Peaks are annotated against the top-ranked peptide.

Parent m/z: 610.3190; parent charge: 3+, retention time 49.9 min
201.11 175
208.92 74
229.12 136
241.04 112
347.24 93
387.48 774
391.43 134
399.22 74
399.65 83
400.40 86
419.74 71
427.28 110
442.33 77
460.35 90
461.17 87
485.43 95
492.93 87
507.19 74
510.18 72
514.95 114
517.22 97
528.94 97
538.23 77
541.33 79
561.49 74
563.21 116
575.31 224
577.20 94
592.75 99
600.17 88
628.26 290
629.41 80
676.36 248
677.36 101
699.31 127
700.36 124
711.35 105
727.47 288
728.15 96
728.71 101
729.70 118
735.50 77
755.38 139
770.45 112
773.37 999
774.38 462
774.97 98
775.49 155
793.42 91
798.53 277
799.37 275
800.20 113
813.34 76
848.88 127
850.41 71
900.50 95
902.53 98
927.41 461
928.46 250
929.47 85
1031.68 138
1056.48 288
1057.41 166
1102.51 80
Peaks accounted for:
y7	773.37
y7(2+)	387.48
y7 iso1	774.38
b8	927.41
b5	628.26
b6	727.47
b9	1056.48
b7	798.53
b8 iso1	928.46
y6	676.36
y5	575.31
b9 iso1	1057.41
y7-H2O	755.38
y2-NH3	229.12
y6 iso1	677.36
y8	902.53
b9(2+)	528.94
b10(2+)	577.20
y3	347.24
y14(2+)	793.42
y4	460.35
b7(2+)	399.65
y10	1102.51
b5 iso1	629.41
y4-H2O	442.33
y9-H2O(2+)	507.19
Possible peptides:
  WGRVEVAEEPTDITVK: very high
Formula: C81H129N21O27; Monoisotopic mass: 1827.9367 Da; Error: -0.8 ppm; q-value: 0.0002

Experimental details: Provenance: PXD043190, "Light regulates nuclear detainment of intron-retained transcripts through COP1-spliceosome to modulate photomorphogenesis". The analysed material came from Arabidopsis thaliana. The sample: genotype: DCS6 overexpression (YFP tag); treatment: immunoprecipitation bait DCS6 (YFP tag). The digest was prepared with trypsin. Fragmentation was carried out by HCD, with Orbitrap Fusion as the instrument. Fragments were measured at unit resolution, so match them within 0.5 m/z.